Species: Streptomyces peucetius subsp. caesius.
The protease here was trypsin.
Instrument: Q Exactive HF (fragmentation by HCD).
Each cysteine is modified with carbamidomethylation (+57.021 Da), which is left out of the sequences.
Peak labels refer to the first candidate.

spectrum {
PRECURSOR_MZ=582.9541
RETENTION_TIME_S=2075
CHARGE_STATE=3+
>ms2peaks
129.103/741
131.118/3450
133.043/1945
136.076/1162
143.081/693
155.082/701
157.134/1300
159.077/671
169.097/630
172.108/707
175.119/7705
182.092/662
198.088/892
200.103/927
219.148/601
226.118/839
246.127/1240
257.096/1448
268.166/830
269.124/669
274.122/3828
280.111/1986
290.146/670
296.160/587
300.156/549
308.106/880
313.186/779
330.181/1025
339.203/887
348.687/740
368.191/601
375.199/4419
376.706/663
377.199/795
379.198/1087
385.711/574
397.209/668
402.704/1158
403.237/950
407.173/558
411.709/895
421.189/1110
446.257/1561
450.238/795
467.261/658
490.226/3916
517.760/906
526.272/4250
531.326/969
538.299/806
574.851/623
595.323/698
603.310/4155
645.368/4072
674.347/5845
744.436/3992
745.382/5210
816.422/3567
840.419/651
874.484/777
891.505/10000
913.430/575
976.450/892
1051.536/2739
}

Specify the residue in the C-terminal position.
R = arginine.

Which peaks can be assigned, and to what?
133.043: imm C(cam)
172.108: a2
175.119: y1
182.092: b2-H2O
200.103: b2
296.160: b3-NH3
300.156: int ALD
313.186: b3
375.199: y3
397.209: b4-NH3
467.261: b5-H2O
490.226: y4
538.299: b6-H2O
595.323: b7-H2O
603.310: y5
674.347: y6
745.382: y7
816.422: y8
976.450: y9

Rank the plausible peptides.
QAITAAGTGCAAALDAER - 0.99
Probably mixed in: ICFVNKLDR/2 at m/z 582.81, with b2 274.122, y2 290.146, b3 421.189, y4 531.326, y5 645.368, y6 744.436, y7 891.505, y8 1051.536